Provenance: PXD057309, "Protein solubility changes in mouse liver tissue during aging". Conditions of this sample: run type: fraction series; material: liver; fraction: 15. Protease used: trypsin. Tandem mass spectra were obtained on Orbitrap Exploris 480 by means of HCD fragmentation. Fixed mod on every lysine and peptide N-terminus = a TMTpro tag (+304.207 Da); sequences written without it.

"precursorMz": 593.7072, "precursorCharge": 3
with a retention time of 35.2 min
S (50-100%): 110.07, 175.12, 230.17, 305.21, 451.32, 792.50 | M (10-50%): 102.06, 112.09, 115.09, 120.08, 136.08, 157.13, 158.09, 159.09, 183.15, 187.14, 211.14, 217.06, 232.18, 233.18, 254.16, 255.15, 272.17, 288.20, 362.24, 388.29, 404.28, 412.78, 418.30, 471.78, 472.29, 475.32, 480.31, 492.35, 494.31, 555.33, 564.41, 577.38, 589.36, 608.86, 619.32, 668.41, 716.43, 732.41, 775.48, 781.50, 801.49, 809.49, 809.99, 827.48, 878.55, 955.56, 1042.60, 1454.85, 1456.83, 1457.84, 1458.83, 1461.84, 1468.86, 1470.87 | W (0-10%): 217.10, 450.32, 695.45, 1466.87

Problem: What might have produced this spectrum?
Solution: KSYPMLK (confidence 0.99)

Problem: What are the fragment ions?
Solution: 136.08 [imm Y], 305.21 [intact tag], 412.78 [b(2)^2], 451.32 [y(1)], 494.31 [b(3)^2], 564.41 [y(2)], 695.45 [y(3)], 775.48 [y(4)-NH3], 792.50 [y(4)], 955.56 [y(5)], 1042.60 [y(6)]